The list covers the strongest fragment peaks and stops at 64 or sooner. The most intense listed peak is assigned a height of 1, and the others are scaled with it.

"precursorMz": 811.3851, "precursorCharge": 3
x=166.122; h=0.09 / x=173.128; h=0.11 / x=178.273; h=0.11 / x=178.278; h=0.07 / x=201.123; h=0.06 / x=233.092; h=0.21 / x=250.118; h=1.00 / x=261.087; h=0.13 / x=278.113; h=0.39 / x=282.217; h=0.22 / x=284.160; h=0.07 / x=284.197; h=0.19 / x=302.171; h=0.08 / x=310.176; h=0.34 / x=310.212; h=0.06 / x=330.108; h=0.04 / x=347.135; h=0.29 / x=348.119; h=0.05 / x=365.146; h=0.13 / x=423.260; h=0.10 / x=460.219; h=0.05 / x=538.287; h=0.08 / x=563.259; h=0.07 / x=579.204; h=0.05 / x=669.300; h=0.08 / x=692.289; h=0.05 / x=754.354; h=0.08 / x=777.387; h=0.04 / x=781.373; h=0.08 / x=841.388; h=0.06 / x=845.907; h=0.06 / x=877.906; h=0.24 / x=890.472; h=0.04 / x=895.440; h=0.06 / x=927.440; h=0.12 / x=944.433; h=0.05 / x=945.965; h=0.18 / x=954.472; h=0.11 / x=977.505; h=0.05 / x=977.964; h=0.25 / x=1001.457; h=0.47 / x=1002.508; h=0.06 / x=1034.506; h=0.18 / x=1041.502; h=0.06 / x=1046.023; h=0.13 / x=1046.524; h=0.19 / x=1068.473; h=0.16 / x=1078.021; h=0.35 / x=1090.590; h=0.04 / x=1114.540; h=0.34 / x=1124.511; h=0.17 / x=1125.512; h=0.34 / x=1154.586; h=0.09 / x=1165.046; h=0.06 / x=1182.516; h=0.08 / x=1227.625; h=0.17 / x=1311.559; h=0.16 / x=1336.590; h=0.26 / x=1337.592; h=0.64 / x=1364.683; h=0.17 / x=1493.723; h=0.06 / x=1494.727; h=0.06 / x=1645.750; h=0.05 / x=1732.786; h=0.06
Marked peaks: 310.176 -> y2 +YK | 423.260 -> y3 +I | 538.287 -> y4 +D | 781.373 -> y6 +NE | 944.433 -> y7 +Y | 1001.457 -> y8 +G | 1114.540 -> y9 +I | 1227.625 -> y10 +L | 1364.683 -> y11 +H | 1493.723 -> y12 +E | 877.906 -> y14 2+ +NM[Oxidation] | 927.440 -> y15 2+ +V | 977.964 -> y16 2+ +T | 1034.506 -> y17 2+ +L | 1078.021 -> y18 2+ +S | 278.113 -> b2 +NY | 365.146 -> b3 +S | 1068.473 -> b9 | 845.907 -> y14-CH4SO 2+ | 895.440 -> y15-CH4SO 2+ | 945.965 -> y16-CH4SO 2+ | 1002.508 -> y17-CH4SO 2+ | 1046.023 -> y18-CH4SO 2+ | 261.087 -> b2-NH3 | 347.135 -> b3-H2O | 348.119 -> b3-NH3 | 460.219 -> b4-H2O | 250.118 -> a2 | 173.128 -> int(SL-CO) | 201.123 -> int(SL) | 284.160 -> int(SLT-H2O) | 284.197 -> int(LIG) | 302.171 -> int(SLT) | 1046.524 -> y18-CH4SO 2+ isotope | 1494.727 -> y12 isotope
Best match: NYSLTVNM[Oxidation]EHLIGYNEDIYK [near certain]
Modifications: oxidation on M8
Molecular formula: C108H162N26O36S
Error: -1.3 ppm
Matched intensity: 65%
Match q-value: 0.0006
Species: Saccharomyces cerevisiae
Neutral mass: 2431.133 Da
Order taken from the database: N1-Y2, N7-M8, N15-E16, Y19-K20

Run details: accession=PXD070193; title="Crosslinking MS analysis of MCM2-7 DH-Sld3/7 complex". Source organism: Saccharomyces cerevisiae. Protein cleavage by trypsin. Instrument for these spectra: Orbitrap Fusion Lumos.